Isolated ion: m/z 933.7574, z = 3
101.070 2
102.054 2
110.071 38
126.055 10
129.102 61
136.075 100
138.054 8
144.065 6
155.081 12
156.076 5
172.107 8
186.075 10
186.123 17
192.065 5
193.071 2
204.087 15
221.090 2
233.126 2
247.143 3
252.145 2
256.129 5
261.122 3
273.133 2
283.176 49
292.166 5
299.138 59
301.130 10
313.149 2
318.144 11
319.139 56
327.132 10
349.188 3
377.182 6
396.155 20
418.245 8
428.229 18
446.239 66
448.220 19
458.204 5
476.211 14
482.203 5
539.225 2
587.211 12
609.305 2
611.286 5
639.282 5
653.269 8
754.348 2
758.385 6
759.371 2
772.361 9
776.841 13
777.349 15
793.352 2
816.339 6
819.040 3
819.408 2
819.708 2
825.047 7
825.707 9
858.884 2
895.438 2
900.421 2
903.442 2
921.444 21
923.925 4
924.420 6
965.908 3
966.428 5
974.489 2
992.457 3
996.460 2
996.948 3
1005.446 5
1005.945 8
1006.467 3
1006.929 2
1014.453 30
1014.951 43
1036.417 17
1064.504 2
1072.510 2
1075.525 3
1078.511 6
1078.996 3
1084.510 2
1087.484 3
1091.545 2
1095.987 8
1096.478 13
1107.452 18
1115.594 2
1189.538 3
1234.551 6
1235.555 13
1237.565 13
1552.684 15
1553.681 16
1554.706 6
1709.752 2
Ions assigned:
y2 +HY: 319.139
y3 +Y: 482.203
y4 +G: 539.225
y5 +N: 653.269
y6 +Y: 816.339
y8 +GY: 1036.417
y9 +A: 1107.452
y10 +K: 1235.555
y13 +PGY: 1552.684
y13^2: 776.841
y17^2: 965.908
y18^2 +P: 1014.453
y19^2 +Y: 1095.987
y22^3 +PGK: 825.047
b2 +YY: 327.132
b5 +PGK: 609.305
b6 +Y: 772.361
b10: 1084.510
b18^2: 992.457
y2-18: 301.130
y18-18^2: 1005.446
y18-17^2: 1005.945
y19-17^2: 1087.484
b6-18: 754.348
a2: 299.138
internal PGT: 256.129
internal PGK: 283.176
internal PGTG: 313.149
internal YPG: 318.144
internal GKY: 349.188
internal YPGK: 446.239
internal PGTGY: 476.211
Imm-H: 110.071
Imm-Y: 136.075
y13^2 iso1: 777.349
y18^2 iso1: 1014.951
y13 iso1: 1553.681
Candidate peptides:
- YYPGKYPGTGYPGYKAGYYNGYHY (0.99)
Chemical formula: C137H171N29O36 | Precursor error: +2.2 ppm | Intensity explained: 61% | Bond coverage: 14 of 23 | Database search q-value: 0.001 | Source protein: Prisilkin-39-like (LOC103518540, A0A1S3DIT0) | Organism: Diaphorina citri | Order not fixed by the main ion series: P3-K5, G8-G10, P12-Y14, G17-Y18, H23-Y24

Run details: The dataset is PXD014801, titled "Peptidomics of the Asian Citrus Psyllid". The analysed material came from Diaphorina citri. The study develops methods to extract endogenous peptides from the Asian citrus psyllid, the insect vector of the bacteria causing Huanglongbing, and describes its native peptidome with a focus on candidate neuropeptides. Phenol, chloroform/methanol and TCA/acetone extraction methods were compared. Which protease was used? None; the peptides were measured undigested. Mass spectrometer used: Orbitrap Fusion Lumos.